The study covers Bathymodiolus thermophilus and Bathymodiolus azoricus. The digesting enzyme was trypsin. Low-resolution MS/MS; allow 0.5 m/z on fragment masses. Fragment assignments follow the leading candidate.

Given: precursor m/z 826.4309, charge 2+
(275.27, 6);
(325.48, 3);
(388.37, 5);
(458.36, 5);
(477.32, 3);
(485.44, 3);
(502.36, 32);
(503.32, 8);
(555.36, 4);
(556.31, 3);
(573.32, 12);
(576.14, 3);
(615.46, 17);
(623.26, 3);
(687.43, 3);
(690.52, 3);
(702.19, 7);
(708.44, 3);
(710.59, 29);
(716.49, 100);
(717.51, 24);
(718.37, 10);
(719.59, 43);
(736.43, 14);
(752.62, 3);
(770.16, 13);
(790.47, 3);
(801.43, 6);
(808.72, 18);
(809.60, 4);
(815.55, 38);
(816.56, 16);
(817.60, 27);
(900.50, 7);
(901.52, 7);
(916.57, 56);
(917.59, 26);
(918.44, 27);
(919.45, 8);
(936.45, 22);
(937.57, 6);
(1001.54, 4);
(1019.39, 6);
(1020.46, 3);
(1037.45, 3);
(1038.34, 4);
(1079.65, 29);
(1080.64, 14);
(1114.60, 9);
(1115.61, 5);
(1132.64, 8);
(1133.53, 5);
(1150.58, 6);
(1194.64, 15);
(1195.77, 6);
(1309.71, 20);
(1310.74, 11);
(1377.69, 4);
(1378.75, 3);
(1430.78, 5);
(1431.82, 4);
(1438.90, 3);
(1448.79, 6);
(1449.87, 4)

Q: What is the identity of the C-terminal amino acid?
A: That is lysine (K).

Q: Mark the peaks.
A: y3 +AGK 275.27, y4 +L 388.37, y5 +N 502.36, y6 +I 615.46, y7 +T 716.49, y8 +V 815.55, y9 +T 916.57, y10 +Y 1079.65, y11 +D 1194.64, y12 +D 1309.71, y13++ +Q 719.59, y14++ +T 770.16, b4 458.36, b5 +D 573.32, b6 +Y 736.43, b8 +TV 936.45, b9 +T 1037.45, b10 +I 1150.58, b12 +NL 1377.69, b13 +A 1448.79, y13-H2O++ 710.59, b5-H2O 555.36, b8-H2O 918.44, b10-H2O 1132.64, b13-H2O 1430.78, a6 708.44, precursor-H2O++ 817.60, y5 iso1 503.32, y7 iso1 717.51, y8 iso1 816.56, y9 iso1 917.59, b8 iso1 937.57, y10 iso1 1080.64, y11 iso1 1195.77, y12 iso1 1310.74, b12 iso1 1378.75, b13 iso1 1449.87

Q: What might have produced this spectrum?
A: LTQDDYTVTINLAGK
Confidence: 99%

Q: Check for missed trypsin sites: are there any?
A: None.